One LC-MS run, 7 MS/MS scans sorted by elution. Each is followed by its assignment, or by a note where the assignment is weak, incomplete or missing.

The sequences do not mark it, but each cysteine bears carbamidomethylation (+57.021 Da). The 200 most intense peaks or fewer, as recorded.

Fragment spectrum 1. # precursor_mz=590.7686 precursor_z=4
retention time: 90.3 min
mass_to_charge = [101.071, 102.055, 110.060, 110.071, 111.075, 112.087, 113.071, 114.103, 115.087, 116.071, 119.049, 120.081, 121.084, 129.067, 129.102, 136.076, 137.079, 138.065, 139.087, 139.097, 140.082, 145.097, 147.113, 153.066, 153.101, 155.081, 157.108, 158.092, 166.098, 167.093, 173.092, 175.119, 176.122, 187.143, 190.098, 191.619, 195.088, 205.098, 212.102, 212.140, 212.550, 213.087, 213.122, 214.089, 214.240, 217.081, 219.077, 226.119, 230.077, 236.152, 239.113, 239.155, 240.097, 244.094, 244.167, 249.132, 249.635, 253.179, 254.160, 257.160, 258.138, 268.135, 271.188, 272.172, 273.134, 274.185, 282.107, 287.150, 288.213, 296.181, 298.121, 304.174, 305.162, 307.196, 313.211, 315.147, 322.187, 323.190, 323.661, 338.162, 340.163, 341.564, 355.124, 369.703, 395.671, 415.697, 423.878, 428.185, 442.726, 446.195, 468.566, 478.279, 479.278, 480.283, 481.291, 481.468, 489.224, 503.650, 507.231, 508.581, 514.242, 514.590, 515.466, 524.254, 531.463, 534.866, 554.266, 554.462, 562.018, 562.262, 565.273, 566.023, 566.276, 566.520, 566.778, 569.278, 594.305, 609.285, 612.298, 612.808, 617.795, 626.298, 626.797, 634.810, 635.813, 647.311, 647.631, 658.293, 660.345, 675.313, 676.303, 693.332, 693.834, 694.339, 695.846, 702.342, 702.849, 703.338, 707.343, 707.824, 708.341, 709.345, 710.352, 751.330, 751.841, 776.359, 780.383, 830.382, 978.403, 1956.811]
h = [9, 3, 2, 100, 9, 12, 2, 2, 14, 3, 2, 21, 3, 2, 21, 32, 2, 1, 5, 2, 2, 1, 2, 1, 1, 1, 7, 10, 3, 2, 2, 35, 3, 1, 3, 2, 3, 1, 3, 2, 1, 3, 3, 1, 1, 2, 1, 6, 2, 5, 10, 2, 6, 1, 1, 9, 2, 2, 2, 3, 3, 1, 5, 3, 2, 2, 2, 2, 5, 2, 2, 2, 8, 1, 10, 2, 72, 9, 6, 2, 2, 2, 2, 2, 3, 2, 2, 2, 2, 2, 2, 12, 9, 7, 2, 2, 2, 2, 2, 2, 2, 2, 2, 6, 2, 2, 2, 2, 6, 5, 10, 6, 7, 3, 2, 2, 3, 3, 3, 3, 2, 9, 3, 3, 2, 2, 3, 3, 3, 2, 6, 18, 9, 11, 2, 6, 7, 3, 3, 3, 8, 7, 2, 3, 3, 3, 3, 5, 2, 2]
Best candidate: RRS[Phospho]DEFRPQNYHQQDFR via the M+1 peak, high
Peak assignments: imm(Q) = 101.071, imm(E) = 102.055, imm(H) = 110.071, imm(H) M+1 = 111.075, imm(R-17) = 112.087, imm(F) = 120.081, imm(F) M+1 = 121.084, imm(Y) = 136.076, imm(Y) M+1 = 137.079, b2^2 = 157.108, y1-17 = 158.092, y1 = 175.119, y1 M+1 = 176.122, b3-98^2 = 191.619, int(PQ) = 226.119, int(QD) = 244.094, b4-98^2 = 249.132, b4-98^2 M+1 = 249.635, int(RP) = 254.160, b2-17 = 296.181, b4^2 = 298.121, y2-18 = 304.174, y2-17 = 305.162, b2 = 313.211, y2 = 322.187, y2 M+1 = 323.190, y5-18^2 = 338.162, int(PQN) = 340.163, y6^2 = 415.697, y4 = 565.273, prec-98^4 = 566.023, prec-98^4 M+1 = 566.276, b5-98 = 626.298, b10-98^2 = 634.810, y10-17^2 = 658.293, y5-17 = 676.303, y5 = 693.332, y5 M+1 = 694.339, y6 = 830.382

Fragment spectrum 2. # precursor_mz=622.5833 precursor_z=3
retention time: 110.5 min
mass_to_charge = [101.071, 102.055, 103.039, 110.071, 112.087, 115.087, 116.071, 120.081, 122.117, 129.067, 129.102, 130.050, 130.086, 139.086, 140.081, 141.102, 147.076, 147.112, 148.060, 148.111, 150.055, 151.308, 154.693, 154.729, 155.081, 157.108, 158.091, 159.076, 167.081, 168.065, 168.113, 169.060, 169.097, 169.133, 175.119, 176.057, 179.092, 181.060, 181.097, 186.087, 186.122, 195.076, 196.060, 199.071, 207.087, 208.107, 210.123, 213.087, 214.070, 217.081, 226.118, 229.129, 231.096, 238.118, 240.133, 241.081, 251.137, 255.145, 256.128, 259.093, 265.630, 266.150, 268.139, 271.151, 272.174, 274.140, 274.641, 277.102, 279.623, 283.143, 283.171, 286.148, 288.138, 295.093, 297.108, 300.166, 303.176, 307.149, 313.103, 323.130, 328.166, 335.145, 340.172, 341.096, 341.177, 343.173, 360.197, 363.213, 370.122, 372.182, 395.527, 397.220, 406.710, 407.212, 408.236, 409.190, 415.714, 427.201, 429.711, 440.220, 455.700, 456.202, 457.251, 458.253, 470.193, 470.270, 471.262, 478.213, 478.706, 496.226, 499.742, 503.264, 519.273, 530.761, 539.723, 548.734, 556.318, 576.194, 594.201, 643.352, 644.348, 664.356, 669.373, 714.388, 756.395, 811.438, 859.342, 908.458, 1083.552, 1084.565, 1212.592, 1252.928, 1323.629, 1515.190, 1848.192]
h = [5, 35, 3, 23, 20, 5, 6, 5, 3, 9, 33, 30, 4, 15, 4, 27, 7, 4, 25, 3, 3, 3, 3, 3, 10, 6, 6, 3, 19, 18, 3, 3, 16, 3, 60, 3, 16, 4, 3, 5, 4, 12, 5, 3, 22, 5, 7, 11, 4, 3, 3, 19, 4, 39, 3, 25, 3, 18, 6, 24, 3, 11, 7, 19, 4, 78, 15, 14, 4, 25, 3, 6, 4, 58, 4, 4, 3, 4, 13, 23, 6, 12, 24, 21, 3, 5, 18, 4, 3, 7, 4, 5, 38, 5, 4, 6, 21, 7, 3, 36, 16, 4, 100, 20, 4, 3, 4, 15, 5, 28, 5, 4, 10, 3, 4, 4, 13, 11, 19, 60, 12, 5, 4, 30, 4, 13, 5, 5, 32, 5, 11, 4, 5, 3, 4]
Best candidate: RNS[Phospho]SS[Phospho]PVS[Phospho]PASVPGQR, moderate; or RNSS[Phospho]S[Phospho]PVS[Phospho]PASVPGQR, very low
Same sequence; the site is what is uncertain.
Peak assignments under the best match: imm(Q) = 101.071, imm(R-17) = 112.087, y1-18 = 157.108, y1-17 = 158.091, y1 = 175.119, y4^2 = 229.129, int(PAS-18) = 238.118, int(PAS) = 256.128, b2 = 271.151, y2-17 = 286.148, y2 = 303.176, b3-98 = 340.172, b3-98 M+1 = 341.177, y3-17 = 343.173, y3 = 360.197, y8-18^2 = 397.220, b4-98 = 427.201, y4-17 = 440.220, y4 = 457.251, y4 M+1 = 458.253, y5 = 556.318, b5-98 = 594.201, y6 = 643.352, y7 = 714.388, y8 = 811.438

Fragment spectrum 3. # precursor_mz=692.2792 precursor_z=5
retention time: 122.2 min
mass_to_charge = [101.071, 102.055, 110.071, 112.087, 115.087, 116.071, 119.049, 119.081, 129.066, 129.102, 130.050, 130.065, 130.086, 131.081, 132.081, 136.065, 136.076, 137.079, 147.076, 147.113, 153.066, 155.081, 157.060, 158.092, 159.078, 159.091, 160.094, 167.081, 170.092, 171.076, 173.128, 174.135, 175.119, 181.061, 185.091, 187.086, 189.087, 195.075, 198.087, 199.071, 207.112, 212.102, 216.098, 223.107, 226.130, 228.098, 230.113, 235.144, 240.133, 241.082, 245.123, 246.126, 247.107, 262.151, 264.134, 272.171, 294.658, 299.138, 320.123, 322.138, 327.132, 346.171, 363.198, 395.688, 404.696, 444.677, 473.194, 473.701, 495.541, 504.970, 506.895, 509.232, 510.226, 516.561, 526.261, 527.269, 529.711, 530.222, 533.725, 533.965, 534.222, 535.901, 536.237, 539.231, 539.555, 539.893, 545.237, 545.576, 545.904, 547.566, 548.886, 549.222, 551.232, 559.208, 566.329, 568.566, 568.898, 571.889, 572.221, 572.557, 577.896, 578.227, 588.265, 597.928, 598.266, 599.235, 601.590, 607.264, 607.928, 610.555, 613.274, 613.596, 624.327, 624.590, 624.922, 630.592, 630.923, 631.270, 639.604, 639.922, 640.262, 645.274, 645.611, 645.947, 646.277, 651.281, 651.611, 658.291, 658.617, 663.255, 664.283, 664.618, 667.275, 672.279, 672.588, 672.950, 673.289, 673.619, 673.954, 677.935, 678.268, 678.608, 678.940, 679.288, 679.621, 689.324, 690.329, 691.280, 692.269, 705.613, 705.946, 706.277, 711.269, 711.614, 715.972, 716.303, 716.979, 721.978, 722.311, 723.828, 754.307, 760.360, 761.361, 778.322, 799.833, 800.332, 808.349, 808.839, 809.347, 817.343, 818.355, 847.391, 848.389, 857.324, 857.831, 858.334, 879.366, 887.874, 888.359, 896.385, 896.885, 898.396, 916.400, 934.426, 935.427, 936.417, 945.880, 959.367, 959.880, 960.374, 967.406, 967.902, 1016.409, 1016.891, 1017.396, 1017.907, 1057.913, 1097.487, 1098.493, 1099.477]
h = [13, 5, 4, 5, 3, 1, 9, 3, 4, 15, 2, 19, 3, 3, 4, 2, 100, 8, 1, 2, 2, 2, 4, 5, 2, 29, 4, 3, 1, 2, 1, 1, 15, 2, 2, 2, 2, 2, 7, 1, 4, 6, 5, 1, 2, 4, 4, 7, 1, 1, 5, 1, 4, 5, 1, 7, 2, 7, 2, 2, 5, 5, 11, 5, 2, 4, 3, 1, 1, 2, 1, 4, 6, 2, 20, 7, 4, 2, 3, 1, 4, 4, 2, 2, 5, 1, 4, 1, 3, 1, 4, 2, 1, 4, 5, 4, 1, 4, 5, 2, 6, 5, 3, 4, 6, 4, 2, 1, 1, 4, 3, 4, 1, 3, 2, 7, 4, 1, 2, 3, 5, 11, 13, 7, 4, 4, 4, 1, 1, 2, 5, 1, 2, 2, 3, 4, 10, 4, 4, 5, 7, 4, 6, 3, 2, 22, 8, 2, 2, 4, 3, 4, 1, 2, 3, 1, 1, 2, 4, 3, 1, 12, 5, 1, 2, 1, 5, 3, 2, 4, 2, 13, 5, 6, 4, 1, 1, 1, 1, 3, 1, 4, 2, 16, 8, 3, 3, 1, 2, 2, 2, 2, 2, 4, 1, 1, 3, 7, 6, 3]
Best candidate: RS[Phospho]RS[Phospho]HSDNDRPNCSWNTQYSSAYYTSR via the M+2 peak, very low; or RSRS[Phospho]HS[Phospho]DNDRPNCSWNTQYSSAYYTSR via the M+2 peak, very low; or RS[Phospho]RSHS[Phospho]DNDRPNCSWNTQYSSAYYTSR via the M+2 peak, very low
Same sequence; the site is what is uncertain.
Peak assignments under the best match: imm(Q) = 101.071, imm(H) = 110.071, imm(R-17) = 112.087, int(SA-28) = 131.081, imm(Y) = 136.076, imm(Y) M+1 = 137.079, y1-17 = 158.092, int(SA) = 159.078, imm(W) = 159.091, imm(W) M+1 = 160.094, int(TS-18) = 171.076, y1 = 175.119, int(TS) = 189.087, int(NT-18) = 198.087, int(PN) = 212.102, int(NT) = 216.098, b2-98 = 226.130, int(TQ) = 230.113, y2-17 = 245.123, y2-17 M+1 = 246.126, y2 = 262.151, int(YY-28) = 299.138, int(SAY) = 322.138, int(YY) = 327.132, y3-17 = 346.171, y3 = 363.198, b7-98^2 = 444.677, y4-17 = 509.232, y4 = 526.261, y4 M+1 = 527.269, b9-98^2 = 559.208, b14^3 = 610.555, y10^2 = 613.274, prec-98^5 = 672.279, b15^3 = 672.588, y5 = 689.324, y5 M+1 = 690.329, y6 = 760.360, y6 M+1 = 761.361, y7 = 847.391, y7 M+1 = 848.389, y8 = 934.426, y8 M+1 = 935.427, b16-98^2 = 1016.409, y9 = 1097.487, y9 M+1 = 1098.493

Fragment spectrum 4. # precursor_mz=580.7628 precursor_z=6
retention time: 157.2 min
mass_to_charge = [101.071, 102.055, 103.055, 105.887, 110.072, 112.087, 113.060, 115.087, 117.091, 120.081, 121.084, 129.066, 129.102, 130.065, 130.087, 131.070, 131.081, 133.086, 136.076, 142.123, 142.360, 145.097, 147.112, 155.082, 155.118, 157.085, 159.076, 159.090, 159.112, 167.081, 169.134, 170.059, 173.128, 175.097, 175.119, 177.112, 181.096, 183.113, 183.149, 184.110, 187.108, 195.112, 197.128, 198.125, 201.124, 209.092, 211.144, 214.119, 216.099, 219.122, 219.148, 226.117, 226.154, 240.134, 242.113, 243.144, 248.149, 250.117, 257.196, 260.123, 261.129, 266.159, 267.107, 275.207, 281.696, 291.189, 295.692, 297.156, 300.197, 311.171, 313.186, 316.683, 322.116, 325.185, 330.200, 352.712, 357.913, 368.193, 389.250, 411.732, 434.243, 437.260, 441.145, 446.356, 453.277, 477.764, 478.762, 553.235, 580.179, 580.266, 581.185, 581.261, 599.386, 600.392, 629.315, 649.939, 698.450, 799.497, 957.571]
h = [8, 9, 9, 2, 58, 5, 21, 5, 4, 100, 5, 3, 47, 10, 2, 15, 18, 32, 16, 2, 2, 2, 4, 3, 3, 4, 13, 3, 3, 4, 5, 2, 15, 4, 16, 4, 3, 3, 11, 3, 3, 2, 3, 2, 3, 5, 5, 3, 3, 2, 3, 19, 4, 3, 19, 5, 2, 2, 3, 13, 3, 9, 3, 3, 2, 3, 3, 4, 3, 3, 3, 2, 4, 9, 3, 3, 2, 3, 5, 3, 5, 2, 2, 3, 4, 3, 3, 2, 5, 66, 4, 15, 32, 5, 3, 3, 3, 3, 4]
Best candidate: HKKPVNYSQFDHS[Phospho]DS[Phospho]DDDFVSATVPLNKK via the M+1 peak, low; or HKKPVNYS[Phospho]QFDHS[Phospho]DSDDDFVSATVPLNKK via the M+1 peak, very low; or HKKPVNYS[Phospho]QFDHSDS[Phospho]DDDFVSATVPLNKK via the M+1 peak, very low
Same sequence; the site is what is uncertain.
Peak assignments under the best match: imm(Q) = 101.071, imm(H) = 110.072, imm(F) = 120.081, imm(F) M+1 = 121.084, y1-18 = 129.102, y1-17 = 130.087, imm(Y) = 136.076, y1 = 147.112, int(SAT-18) = 242.113, b2-18 = 248.149, y2-18 = 257.196, int(SAT) = 260.123, b2 = 266.159, y2 = 275.207, b5^2 = 295.692, y5^2 = 300.197, int(PVN) = 311.171, int(PLN) = 325.185, b6^2 = 352.712, y3 = 389.250, b7^2 = 434.243, int(PLNK) = 453.277, b8^2 = 477.764, y5 = 599.386, y5 M+1 = 600.392, y6 = 698.450, y7 = 799.497, y9 = 957.571

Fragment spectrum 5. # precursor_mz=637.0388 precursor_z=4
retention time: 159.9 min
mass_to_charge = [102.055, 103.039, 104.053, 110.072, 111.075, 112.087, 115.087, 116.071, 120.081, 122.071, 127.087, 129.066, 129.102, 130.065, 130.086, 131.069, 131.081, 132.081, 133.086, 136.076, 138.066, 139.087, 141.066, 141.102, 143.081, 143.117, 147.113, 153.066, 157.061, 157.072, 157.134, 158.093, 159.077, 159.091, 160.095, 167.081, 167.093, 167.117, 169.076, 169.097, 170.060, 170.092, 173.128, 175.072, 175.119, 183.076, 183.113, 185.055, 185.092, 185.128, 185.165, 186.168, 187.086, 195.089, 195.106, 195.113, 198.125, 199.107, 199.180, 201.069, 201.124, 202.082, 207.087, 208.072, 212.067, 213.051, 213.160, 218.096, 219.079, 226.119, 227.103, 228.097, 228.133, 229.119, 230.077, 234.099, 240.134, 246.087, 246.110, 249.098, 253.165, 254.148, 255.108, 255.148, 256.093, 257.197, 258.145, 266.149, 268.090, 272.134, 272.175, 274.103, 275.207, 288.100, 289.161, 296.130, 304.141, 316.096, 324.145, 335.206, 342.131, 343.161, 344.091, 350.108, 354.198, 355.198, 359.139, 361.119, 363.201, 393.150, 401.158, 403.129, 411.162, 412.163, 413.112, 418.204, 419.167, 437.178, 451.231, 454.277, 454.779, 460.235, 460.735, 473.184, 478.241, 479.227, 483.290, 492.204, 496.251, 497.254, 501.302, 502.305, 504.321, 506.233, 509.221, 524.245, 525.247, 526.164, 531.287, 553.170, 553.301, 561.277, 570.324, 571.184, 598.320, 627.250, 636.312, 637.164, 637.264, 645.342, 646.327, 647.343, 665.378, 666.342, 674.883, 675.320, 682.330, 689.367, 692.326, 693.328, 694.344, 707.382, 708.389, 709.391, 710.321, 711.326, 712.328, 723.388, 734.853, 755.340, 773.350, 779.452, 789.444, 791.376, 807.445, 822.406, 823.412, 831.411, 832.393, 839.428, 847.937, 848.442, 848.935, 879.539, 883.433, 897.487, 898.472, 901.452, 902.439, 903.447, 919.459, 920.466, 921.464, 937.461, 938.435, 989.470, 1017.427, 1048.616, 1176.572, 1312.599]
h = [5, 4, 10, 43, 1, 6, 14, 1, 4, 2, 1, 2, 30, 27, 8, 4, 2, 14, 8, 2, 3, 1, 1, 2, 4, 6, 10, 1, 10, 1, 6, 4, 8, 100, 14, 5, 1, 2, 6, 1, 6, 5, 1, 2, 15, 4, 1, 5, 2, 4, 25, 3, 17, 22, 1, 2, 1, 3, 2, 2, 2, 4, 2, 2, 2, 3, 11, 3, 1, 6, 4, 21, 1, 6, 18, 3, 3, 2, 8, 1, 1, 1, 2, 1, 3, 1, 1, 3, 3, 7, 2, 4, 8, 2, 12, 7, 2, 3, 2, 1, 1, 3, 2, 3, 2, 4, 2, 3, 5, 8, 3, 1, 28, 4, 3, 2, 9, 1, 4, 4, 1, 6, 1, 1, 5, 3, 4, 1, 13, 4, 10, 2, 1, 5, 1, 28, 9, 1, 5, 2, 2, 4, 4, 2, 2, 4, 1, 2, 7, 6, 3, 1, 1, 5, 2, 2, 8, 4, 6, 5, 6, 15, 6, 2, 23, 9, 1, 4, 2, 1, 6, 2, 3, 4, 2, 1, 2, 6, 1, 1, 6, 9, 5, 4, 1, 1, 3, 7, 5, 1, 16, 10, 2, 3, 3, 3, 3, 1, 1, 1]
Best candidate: HGTDLWIDNMS[Phospho]SAVPN[Deamidated]HSPEKK via the M+1 peak, low; or HGTDLWIDN[Deamidated]MS[Phospho]SAVPNHSPEKK via the M+1 peak, very low; or HGTDLWIDNMS[Phospho]SAVPNHSPEKK via the M+2 peak, very low; or HGTDLWIDNMSS[Phospho]AVPNHSPEKK via the M+2 peak, very low
Peak assignments under the best match: imm(E) = 102.055, imm(M) = 104.053, imm(H) = 110.072, imm(H) M+1 = 111.075, y1-18 = 129.102, y1-17 = 130.086, int(GT-28) = 131.081, int(GT-18) = 141.066, y1 = 147.113, int(GT) = 159.077, imm(W) = 159.091, imm(W) M+1 = 160.095, int(SP-18) = 167.081, a2 = 167.093, int(SP) = 185.092, b2 = 195.089, int(PE-28) = 199.107, int(DL-28) = 201.124, int(DN-28) = 202.082, int(PE) = 227.103, int(DL) = 229.119, int(DN) = 230.077, int(EK-18) = 240.134, int(GTD-18) = 256.093, y2-18 = 257.197, int(EK) = 258.145, int(GTD) = 274.103, y2 = 275.207, int(IDN) = 343.161, y6-18^2 = 354.198, int(PEK) = 355.198, int(DNM) = 361.119, y6^2 = 363.201, b4-18 = 393.150, b4 = 411.162, b4 M+1 = 412.163, int(PN[Deamidated]HS) = 437.178, y8-18^2 = 460.235, y8-18^2 M+1 = 460.735, y4-18 = 483.290, a5 = 496.251, a5 M+1 = 497.254, y4 = 501.302, y4 M+1 = 502.305, b5-18 = 506.233, b5 = 524.245, b5 M+1 = 525.247, y5-18 = 570.324, a6 = 682.330, y6-18 = 707.382, y6-18 M+1 = 708.389, y6-18 M+2 = 709.391, b6 = 710.321, b6 M+1 = 711.326, b6 M+2 = 712.328, b14-98^2 = 755.340, y7-18 = 822.406, b7 = 823.412, y8-18 = 919.459, y8-18 M+1 = 920.466, y8-18 M+2 = 921.464, b8 = 938.435

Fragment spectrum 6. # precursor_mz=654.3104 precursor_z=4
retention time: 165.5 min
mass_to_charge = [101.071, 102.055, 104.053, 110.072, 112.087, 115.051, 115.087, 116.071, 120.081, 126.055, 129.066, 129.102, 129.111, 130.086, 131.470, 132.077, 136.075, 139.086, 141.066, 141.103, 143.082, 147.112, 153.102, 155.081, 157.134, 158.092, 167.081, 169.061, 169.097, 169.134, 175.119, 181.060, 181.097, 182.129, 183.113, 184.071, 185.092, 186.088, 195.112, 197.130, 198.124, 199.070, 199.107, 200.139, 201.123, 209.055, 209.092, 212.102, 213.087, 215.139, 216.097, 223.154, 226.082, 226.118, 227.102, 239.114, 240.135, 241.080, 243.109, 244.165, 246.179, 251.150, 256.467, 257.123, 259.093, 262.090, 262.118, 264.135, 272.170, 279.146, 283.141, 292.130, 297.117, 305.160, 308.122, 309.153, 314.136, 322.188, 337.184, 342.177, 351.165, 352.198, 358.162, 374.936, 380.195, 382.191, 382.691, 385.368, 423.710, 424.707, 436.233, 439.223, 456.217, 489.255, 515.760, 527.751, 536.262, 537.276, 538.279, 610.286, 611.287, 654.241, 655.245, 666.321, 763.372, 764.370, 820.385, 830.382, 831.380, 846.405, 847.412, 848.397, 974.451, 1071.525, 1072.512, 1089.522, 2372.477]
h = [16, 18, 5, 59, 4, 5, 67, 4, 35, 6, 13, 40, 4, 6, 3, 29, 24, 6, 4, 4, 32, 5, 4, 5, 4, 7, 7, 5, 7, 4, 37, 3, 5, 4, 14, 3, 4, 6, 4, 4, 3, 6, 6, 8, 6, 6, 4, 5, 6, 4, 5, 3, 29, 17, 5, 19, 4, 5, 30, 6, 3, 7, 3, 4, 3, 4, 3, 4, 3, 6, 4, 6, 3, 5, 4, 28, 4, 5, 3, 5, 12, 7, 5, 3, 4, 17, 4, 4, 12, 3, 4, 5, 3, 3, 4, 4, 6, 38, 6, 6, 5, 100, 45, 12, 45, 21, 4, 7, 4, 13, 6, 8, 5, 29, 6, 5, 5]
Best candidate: AANQVEETLHTHLPQT[Phospho]PETNFR via the M+1 peak, high
Peak assignments: imm(Q) = 101.071, imm(E) = 102.055, imm(H) = 110.072, imm(R-17) = 112.087, a2 = 115.087, imm(F) = 120.081, b2 = 143.082, y1-17 = 158.092, y1 = 175.119, int(AN) = 186.088, int(TL-18) = 197.130, int(PQ-28) = 198.124, int(PE-28) = 199.107, int(PE-18) = 209.092, int(TL) = 215.139, int(TN) = 216.097, int(LH-28) = 223.154, int(PQ) = 226.118, int(PE) = 227.102, b3-18 = 239.114, int(EE-18) = 241.080, int(NQ) = 243.109, int(LH) = 251.150, b3 = 257.123, int(EE) = 259.093, int(NF) = 262.118, y2-17 = 305.160, y2 = 322.188, int(NQV) = 342.177, int(TLH) = 352.198, int(VEE) = 358.162, y6^2 = 382.191, y6^2 M+1 = 382.691, y7-98^2 = 423.710, y3 = 436.233, int(LHTH) = 489.255, y9-98^2 = 536.262, y4 = 537.276, y4 M+1 = 538.279, y5 = 666.321, y6 = 763.372, y6 M+1 = 764.370, y7-98 = 846.405, y7-98 M+1 = 847.412, b17^2 = 974.451, y9-98 = 1071.525

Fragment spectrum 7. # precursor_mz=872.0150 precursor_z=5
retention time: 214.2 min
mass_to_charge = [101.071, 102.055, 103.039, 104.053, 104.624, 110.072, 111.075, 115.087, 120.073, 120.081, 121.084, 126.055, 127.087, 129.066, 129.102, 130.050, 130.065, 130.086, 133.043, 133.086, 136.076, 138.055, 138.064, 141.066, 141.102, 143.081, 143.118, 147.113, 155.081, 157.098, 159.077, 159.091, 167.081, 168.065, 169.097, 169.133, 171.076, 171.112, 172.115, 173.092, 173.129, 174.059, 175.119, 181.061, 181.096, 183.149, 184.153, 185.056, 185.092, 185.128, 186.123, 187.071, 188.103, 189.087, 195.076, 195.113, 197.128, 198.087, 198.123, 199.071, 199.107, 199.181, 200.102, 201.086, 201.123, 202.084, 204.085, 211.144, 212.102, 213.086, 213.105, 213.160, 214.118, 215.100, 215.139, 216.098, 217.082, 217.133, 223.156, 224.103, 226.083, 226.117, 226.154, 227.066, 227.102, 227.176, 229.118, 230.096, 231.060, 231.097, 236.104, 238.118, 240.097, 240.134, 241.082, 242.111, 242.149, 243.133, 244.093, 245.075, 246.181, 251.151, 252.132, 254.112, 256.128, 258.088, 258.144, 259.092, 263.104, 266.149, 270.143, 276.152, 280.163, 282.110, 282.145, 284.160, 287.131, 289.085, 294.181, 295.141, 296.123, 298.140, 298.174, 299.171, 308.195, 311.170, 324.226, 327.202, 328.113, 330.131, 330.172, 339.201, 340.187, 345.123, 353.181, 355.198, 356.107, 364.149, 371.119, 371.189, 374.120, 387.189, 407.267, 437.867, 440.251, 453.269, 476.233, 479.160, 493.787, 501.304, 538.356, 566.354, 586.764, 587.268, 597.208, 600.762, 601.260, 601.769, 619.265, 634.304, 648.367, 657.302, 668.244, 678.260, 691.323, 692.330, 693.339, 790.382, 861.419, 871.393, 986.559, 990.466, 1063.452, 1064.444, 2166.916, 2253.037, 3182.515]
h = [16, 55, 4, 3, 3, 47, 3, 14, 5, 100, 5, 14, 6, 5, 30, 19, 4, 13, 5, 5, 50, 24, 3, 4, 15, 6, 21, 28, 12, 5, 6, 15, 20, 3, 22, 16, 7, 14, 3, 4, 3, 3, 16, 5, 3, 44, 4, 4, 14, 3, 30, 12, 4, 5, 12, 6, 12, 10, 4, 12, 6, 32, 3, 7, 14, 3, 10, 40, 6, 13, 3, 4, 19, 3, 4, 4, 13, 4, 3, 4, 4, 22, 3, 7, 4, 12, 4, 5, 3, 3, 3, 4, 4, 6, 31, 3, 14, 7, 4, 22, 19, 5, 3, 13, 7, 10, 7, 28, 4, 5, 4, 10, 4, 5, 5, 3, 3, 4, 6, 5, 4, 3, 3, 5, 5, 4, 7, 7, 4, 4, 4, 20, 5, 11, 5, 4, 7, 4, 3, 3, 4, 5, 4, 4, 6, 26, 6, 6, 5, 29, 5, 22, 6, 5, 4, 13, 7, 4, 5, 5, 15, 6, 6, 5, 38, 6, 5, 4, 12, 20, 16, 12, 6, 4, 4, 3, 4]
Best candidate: IIPLLELPS[Phospho]VSEDDSEEEFFDAPCSPLEEPLQFPTGVK via the M+2 peak, very low; or IIPLLELPSVSEDDSEEEFFDAPCS[Phospho]PLEEPLQFPTGVK via the M+2 peak, very low; or IIPLLELPSVS[Phospho]EDDSEEEFFDAPCSPLEEPLQFPTGVK via the M+2 peak, very low
Same sequence; the site is what is uncertain.
Peak assignments under the best match: imm(Q) = 101.071, imm(E) = 102.055, imm(F) = 120.081, imm(F) M+1 = 121.084, y1-18 = 129.102, y1-17 = 130.086, imm(C(cam)) = 133.043, y1 = 147.113, a2 = 199.181, b2 = 227.176, y5-18^2 = 242.149, y2 = 246.181, y5^2 = 251.151, b3 = 324.226, y9^2 = 493.787, y5 = 501.304, y6 = 648.367, y9 = 986.559

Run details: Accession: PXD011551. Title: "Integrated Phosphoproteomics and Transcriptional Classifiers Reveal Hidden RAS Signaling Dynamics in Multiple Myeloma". Sampled organism(s): Homo sapiens. Phosphoproteomics of human multiple myeloma cell lines to study RAS-related signaling. Here two lines, MM.1S and AMO-1, are profiled in three biological replicates each, label-free. Experimental condition: health: multiple myeloma; strain: MM.1S; extract: phosphopeptide enrichment (Fe3+-IMAC). The peptides come from proteins digested with trypsin. Fragmentation was carried out by HCD, with Q Exactive Plus as the instrument.